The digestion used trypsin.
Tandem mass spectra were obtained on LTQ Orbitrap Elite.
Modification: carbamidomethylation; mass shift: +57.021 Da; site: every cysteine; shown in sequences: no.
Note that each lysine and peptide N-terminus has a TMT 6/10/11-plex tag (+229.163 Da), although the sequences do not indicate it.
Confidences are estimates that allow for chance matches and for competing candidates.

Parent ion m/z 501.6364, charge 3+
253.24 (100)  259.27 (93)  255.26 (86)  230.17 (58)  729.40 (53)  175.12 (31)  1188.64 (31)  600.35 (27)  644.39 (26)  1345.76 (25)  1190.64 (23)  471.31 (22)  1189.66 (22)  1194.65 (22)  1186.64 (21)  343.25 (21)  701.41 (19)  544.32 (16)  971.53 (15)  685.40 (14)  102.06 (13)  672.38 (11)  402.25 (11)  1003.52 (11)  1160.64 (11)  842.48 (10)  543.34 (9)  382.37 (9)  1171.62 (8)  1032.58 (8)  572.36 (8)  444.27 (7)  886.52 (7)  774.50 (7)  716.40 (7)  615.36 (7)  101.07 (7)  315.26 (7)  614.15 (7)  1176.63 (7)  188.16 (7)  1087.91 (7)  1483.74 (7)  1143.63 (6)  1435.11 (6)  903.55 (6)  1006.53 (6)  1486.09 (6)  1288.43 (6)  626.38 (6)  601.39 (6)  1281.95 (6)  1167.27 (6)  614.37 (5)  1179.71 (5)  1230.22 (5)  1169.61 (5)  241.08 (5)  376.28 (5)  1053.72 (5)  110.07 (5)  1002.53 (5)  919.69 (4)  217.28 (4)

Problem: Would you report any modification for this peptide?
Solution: No modifications to list.

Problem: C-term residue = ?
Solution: Arginine [R].

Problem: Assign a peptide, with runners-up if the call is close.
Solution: IQEEIEKR, probable; else LQEELEKR, outside chance
These differ only by I and L, which have the same mass.

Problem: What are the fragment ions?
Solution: 101.07 immonium Q, 102.06 immonium E, 175.12 y1, 230.17 intact tag, 315.26 a1, 343.25 b1, 471.31 b2, 572.36 a3, 600.35 b3, 644.39 y3-NH3, 701.41 a4, 729.40 b4, 774.50 y4, 842.48 b5, 886.52 y5-NH3, 903.55 y5, 971.53 b6, 1032.58 y6, 1143.63 y7-NH3, 1160.64 y7

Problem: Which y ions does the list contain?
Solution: y1, y4, y5, y6 and y7.

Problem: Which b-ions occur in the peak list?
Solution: b1, b2, b3, b4, b5 and b6.

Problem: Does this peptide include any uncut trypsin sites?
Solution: Cleavage did not occur after K7; the total is 1.